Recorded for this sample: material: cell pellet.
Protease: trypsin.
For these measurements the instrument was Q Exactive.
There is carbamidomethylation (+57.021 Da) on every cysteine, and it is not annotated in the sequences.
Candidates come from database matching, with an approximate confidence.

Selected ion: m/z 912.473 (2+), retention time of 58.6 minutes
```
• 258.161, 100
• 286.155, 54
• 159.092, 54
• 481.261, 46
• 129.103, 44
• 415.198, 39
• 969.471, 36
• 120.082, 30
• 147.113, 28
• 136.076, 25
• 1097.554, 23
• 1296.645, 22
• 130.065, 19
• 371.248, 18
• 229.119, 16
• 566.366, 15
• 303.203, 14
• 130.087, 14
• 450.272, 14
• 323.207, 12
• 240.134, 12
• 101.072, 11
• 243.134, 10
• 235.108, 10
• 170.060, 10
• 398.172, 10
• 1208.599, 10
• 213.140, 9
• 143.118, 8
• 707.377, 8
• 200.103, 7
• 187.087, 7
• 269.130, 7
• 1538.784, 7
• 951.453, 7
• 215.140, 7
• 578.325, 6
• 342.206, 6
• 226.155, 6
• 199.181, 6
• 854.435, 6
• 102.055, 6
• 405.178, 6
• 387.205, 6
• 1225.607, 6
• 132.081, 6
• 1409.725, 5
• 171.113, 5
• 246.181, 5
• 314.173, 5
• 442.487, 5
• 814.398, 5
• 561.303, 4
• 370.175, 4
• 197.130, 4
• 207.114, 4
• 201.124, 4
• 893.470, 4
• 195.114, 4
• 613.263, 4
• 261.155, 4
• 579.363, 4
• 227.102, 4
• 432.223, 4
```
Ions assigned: 147.113 -> y1 +K | 246.181 -> y2 +V | 303.203 -> y3 +G | 450.272 -> y4 +F | 578.325 -> y5 +Q | 707.377 -> y6 +E | 854.435 -> y7 +F | 969.471 -> y8 +D | 1097.554 -> y9 +K | 1225.607 -> y10 +Q | 1296.645 -> y11 +A | 1409.725 -> y12 +L | 1538.784 -> y13 +E | 286.155 -> b2 +WV | 415.198 -> b3 +E | 129.103 -> y1-H2O | 130.087 -> y1-NH3 | 561.303 -> y5-NH3 | 951.453 -> y8-H2O | 1208.599 -> y10-NH3 | 258.161 -> a2 | 387.205 -> a3 | 200.103 -> internal AQ | 201.124 -> internal VE-CO | 215.140 -> internal EL-CO | 229.119 -> internal VE | 243.134 -> internal EL | 314.173 -> internal ELA | 405.178 -> internal FEQ | 432.223 -> internal QFGV | 101.072 -> imm. Q | 102.055 -> imm. E | 120.082 -> imm. F | 159.092 -> imm. W
Match: WVELAQKDFEQFGVK
Match confidence: secure
Also possible: none close
Matched intensity: 69%
Backbone bonds with an ion: 13 of 14
Precursor neutral mass: 1822.931 Da
Stretches of unproven order: W1-V2